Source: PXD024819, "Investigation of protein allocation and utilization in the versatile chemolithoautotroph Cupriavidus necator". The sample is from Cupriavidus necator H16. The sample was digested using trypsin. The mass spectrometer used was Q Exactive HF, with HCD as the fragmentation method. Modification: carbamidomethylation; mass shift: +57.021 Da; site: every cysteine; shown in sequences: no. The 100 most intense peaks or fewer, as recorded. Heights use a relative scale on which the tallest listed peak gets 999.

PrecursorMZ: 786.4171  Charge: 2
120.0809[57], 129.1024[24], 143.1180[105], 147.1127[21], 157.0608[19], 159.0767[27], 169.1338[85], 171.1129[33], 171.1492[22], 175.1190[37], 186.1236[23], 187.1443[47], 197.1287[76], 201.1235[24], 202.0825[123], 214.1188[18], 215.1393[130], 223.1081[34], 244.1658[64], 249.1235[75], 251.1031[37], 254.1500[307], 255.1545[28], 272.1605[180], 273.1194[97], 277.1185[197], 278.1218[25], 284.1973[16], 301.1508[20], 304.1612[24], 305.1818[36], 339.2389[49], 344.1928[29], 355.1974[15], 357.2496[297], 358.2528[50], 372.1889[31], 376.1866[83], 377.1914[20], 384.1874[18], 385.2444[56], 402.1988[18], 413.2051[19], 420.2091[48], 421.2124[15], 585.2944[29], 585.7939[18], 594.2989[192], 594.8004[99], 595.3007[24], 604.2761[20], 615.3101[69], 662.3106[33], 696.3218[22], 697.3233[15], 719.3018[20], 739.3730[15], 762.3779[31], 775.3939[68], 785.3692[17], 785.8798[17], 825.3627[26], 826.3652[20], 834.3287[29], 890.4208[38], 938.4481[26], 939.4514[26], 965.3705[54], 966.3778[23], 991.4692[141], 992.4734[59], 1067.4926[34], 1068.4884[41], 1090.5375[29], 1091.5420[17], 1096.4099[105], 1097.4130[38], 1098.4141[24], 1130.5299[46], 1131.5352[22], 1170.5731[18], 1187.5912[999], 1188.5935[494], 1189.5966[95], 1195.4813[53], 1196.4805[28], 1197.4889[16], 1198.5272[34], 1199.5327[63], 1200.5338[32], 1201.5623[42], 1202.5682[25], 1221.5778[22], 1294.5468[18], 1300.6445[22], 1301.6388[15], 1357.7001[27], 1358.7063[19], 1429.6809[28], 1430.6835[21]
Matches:
- LTGIPVTDLTQEER - 0.99
Chemical formula: C67H114N18O25 | Monoisotopic mass: 1570.8203 Da | Intensity explained: 62% | Backbone bonds with an ion: 10 of 13 | Protein match: ATP-dependent Clp protease ATP-binding subunit (clpC2, Q0K1F3) | Residues: 570-583 | Species: Cupriavidus necator | Order taken from the database: L1-T2, T10-E12
Ion assignments: 143.1180 [GI-CO internal]; 159.0767 [TG internal]; 171.1129 [GI internal]; 175.1190 [y1]; 187.1443 [a2]; 197.1287 [b2-H2O]; 201.1235 [VT internal]; 215.1393 [b2]; 244.1658 [a3]; 254.1500 [b3-H2O]; 255.1545 [b3-H2O iso1]; 272.1605 [b3]; 304.1612 [y2]; 357.2496 [a4]; 358.2528 [a4 iso1]; 385.2444 [b4]; 413.2051 [PVTD internal]; 585.2944 [y10-H2O^2]; 585.7939 [y10-H2O^2 iso1]; 594.2989 [y10^2]; 594.8004 [y10^2 iso1]; 595.3007 [y10^2 iso2]; 662.3106 [y5]; 775.3939 [y6]; 890.4208 [y7]; 991.4692 [y8]; 992.4734 [y8 iso1]; 1090.5375 [y9]; 1091.5420 [y9 iso1]; 1170.5731 [y10-NH3]; 1187.5912 [y10]; 1188.5935 [y10 iso1]; 1189.5966 [y10 iso2]; 1357.7001 [y12]; 1358.7063 [y12 iso1]